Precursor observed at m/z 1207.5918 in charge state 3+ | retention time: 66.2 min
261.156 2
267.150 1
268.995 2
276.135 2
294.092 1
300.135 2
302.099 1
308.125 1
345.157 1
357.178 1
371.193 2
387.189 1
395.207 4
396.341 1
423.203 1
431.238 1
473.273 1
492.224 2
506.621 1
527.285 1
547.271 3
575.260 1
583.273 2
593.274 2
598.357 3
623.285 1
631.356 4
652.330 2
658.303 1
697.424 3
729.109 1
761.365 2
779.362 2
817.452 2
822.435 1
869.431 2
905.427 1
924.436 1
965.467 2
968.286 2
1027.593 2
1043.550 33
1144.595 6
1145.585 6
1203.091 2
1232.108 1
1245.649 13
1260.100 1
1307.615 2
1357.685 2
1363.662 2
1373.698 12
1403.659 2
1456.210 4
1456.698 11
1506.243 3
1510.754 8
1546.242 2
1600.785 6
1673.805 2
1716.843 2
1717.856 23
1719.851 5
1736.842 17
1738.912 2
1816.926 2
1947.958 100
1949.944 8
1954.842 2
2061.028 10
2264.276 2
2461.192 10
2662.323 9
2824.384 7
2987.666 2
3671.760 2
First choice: AGFFSTVSYSLGDEVIPNPEHQTTPESVTVQQR
How sure: very high
Modifications: none
Chemical formula: C159H242N42O55
Precursor mass error: +2.9 ppm
Bonds covered: 17 of 32
Protein: UDP-N-acetylmuramyl-tripeptide synthetase (murE, A0AAE6IR27)
Position in protein: 174-206
Measured neutral mass: 3619.754 Da
Order not fixed by the main ion series: A1-F3, S5-V7, Y9-L11, G12-V15, P17-N18, P19-E20, P25-E26, S27-V28, Q31-R33
Peaks accounted for: 431.238 is y3, 631.356 is y5, 817.452 is y7, 1043.550 is y9, 1144.595 is y10, 1245.649 is y11, 1373.698 is y12, 1510.754 is y13, 1736.842 is y15, 1947.958 is y17, 2061.028 is y18, 2461.192 is y22, 2824.384 is y25, 1456.210 is y26++, 276.135 is b3, 423.203 is b4, 1673.805 is b16, 1546.242 is b29++, 1719.851 is y15-NH3, 965.467 is y17-H2O++, 492.224 is b5-H2O, 593.274 is b6-H2O, 779.362 is b8-H2O, 395.207 is a4, 302.099 is int GDE, 575.260 is int PNPEH

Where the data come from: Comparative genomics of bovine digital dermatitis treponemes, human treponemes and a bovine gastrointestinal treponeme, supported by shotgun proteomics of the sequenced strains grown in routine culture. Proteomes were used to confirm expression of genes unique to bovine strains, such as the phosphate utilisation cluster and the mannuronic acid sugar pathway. Sample details: organism: Treponema phagedenis; material: cell pellet. The proteins had been digested by trypsin. These spectra were measured on Q Exactive.